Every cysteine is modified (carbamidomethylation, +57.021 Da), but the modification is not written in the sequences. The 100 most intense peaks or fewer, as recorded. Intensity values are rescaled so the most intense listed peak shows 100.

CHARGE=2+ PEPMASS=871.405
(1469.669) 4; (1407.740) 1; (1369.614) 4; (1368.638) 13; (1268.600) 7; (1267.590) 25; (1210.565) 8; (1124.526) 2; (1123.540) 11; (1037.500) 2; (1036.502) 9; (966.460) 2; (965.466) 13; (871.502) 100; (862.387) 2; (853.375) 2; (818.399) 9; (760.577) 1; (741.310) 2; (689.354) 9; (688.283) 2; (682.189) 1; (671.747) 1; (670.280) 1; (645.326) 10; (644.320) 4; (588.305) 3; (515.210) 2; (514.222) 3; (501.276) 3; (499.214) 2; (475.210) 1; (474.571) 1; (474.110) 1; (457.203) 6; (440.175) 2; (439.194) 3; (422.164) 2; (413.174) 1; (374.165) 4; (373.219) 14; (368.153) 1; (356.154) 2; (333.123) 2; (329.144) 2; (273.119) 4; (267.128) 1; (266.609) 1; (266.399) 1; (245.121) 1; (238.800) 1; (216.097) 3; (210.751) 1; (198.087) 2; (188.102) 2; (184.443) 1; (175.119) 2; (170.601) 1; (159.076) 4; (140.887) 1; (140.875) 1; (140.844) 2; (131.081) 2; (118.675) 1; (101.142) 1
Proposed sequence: SANTTGSSAFETSQPTR, 0.99
Chemical formula: C70H112N22O30 | Calculated monoisotopic mass: 1740.7915 Da | Matched intensity: 51% | Species: Marchantia polymorpha | Precursor neutral mass: 1740.795 Da
Identified fragments: a2 131.081, b2 159.076, y1 175.119, int(NT-CO) 188.102, int(NT-H2O) 198.087, int(NT) 216.097, a3 245.121, b3 273.119, b4-H2O 356.154, y3 373.219, b4 374.165, b5-H2O 457.203, b5 475.210, y4 501.276, b6-H2O 514.222, b6-NH3 515.210, y5 588.305, b8-H2O 688.283, y6 689.354, y7 818.399, precursor-H2O(2+) 862.387, y8 965.466, y9 1036.502, y9 13C 1037.500, y10 1123.540, y11 1210.565, y12 1267.590, y12 13C 1268.600, y13 1368.638, y14 1469.669

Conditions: Taxon: Marchantia polymorpha. Conditions of this sample: run type: fraction series; material: thallus with rhizoids; pooled conditions: Tak-1, Tak-2, Mpfer-1, Mpmri-1; extract: strong cation exchange fractionation; fraction: SCX fraction 5. Peptides were produced with trypsin as the protease. Acquired on Q Exactive Plus with HCD.